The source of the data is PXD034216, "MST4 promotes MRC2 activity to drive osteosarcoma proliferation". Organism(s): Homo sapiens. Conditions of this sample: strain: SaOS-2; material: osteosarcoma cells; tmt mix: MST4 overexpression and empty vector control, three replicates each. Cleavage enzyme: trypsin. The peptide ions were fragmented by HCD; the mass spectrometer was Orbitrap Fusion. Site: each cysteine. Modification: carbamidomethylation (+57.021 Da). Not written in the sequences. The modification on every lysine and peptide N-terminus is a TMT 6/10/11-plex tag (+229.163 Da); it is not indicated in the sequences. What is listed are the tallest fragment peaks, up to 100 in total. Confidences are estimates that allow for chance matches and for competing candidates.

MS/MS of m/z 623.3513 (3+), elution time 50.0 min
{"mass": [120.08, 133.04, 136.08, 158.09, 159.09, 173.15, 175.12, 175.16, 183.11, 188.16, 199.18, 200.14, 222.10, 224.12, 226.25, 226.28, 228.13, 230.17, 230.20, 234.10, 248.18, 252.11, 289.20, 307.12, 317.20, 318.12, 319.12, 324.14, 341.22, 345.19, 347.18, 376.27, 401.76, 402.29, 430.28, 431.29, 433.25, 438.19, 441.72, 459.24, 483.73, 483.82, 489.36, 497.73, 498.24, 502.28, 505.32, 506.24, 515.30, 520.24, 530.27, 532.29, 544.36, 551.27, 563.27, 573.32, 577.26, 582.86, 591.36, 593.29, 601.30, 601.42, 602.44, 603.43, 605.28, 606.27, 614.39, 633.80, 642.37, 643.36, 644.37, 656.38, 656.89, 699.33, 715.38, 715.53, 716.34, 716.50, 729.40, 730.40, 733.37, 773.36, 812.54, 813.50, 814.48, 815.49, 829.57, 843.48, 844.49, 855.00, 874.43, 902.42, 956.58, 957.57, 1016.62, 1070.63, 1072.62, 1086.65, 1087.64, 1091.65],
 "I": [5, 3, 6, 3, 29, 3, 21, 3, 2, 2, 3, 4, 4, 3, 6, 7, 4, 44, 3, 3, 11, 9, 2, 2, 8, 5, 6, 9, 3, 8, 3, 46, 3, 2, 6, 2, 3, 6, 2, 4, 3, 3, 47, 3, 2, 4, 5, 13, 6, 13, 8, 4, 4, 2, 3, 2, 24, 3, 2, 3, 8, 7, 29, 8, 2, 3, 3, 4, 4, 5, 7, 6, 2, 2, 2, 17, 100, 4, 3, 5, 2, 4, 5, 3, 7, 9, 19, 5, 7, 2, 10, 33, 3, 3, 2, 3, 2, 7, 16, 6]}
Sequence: DNAADWHNLILK
Certainty: very high
Also possible: none in contention
PTMs: only the fixed ones
Monoisotopic mass: 1867.0358 Da
Cleavages seen: 10 of 11
Source protein: Cyclin-dependent kinase 2-interacting protein (CINP, Q9BW66)
Organism: Homo sapiens
Precursor neutral mass: 1867.032 Da
Assigned peaks: 376.27 = y1 +K, 489.36 = y2 +L, 602.44 = y3 +I, 829.57 = y5 +NL, 483.82 = y6^2 +H, 345.19 = b1 +D, 459.24 = b2 +N, 530.27 = b3 +A, 716.34 = b5 +AD, 902.42 = b6 +W, 520.24 = b7^2 +H, 577.26 = b8^2 +N, 633.80 = b9^2 +L, 812.54 = y5-NH3, 317.20 = a1, 502.28 = a3, 874.43 = a6, 200.14 = int(NL-CO), 228.13 = int(NL), 252.11 = int(HN), 324.14 = int(WH), 341.22 = int(NLI), 438.19 = int(WHN), 159.09 = imm(W), 230.17 = whole tag